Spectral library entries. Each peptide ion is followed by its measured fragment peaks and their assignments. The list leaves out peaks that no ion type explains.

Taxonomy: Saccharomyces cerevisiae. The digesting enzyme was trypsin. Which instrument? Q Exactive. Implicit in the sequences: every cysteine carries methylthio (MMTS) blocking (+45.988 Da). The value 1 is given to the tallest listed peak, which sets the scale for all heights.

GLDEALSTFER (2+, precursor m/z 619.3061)
86.097; 1.00 = imm(L/I)
120.081; 0.27 = imm(F)
143.117; 0.78 = a2
171.112; 0.30 = b2
175.119; 0.26 = y1
217.082; 0.11 = internal-DE-CO
229.118; 0.06 = internal-LD
245.076; 0.38 = internal-DE
286.139; 0.30 = b3
316.113; 0.23 = internal-DEA
451.228; 0.12 = y3
552.274; 0.21 = y4
639.308; 0.88 = y5
752.390; 0.63 = y6
823.431; 0.58 = y7
952.468; 0.26 = y8
1067.492; 0.55 = y9
Probability: 0.99

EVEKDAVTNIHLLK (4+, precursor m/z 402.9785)
129.102; 1.00 = y1-H2O
130.086; 0.45 = y1-NH3
147.113; 0.50 = y1
187.144; 0.34 = y3++
201.123; 0.24 = a2
211.108; 0.26 = b2-H2O
260.196; 0.32 = y2
364.235; 0.32 = internal-IHL
373.281; 0.25 = y3
419.762; 0.34 = y7++
510.340; 0.55 = y4
583.271; 0.99 = b5-H2O
623.424; 0.41 = y5
654.311; 0.58 = b6-H2O
737.465; 0.30 = y6
838.514; 0.30 = y7
Probability: 0.99